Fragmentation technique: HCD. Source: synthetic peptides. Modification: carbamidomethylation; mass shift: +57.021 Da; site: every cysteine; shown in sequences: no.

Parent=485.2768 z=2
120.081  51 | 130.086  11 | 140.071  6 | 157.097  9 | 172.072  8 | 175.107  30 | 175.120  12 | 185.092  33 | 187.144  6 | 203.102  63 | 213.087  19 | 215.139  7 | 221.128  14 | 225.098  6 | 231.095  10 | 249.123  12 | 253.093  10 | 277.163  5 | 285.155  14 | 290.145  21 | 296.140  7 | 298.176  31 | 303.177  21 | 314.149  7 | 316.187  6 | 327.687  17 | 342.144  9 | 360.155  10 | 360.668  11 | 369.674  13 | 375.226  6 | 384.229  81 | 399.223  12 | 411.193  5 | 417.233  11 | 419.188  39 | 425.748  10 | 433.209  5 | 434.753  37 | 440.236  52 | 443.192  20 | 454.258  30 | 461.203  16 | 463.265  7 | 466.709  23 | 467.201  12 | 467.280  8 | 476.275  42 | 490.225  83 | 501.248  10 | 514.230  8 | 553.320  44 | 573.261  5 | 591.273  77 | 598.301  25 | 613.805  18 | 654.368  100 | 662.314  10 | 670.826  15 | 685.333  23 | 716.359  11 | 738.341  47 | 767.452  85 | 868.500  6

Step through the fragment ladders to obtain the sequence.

The neutral mass calculated from the precursor m/z 485.2768 and charge 2+ is 968.539 Da.

Reading the y ions from the C-terminus, with water plus a proton (19.018) as the start:
y1 175.120: +156.102 = R
y2 303.177: +128.057 = Q
y3 440.236: +137.059 = H
y4 553.320: +113.084 = L/I
y5 654.368: +101.048 = T
y6 767.452: +113.084 = L/I
y7 868.500: +101.048 = T
The last y ion falls 101.05 short of MH+, which corresponds to T

The b series goes from the N-terminus, and its starting value is a proton (1.007):
b2 203.102: +202.095 = a gap that fits A + M, or T + T (order open)
b3 316.187: +113.085 = L/I
b4 417.233: +101.046 = T

TTLTLHQR, calculated mass 968.540 Da, is the peptide that was matched. Telling L from I takes more than these masses.

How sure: 0.99
Peak annotations: a2 = 175.11, y1 = 175.12, b2-H2O = 185.09, int(TL-CO) = 187.14, b2 = 203.10, int(TL) = 215.14, y4++ = 277.16, b3-H2O = 298.18, y2 = 303.18, b3 = 316.19, y5++ = 327.69, y6-H2O++ = 375.23, y6++ = 384.23, b4-H2O = 399.22, b4 = 417.23, y7-H2O++ = 425.75, y7++ = 434.75, y3 = 440.24, p-H2O++ = 476.28, y4 = 553.32, y5 = 654.37, y6 = 767.45, y7 = 868.50
Apparently also in the isolation window: NGLSPPPCK/2 at m/z 485.24, with b2 = 172.07, b3 = 285.16, y4 = 501.25, y5 = 598.30, y6 = 685.33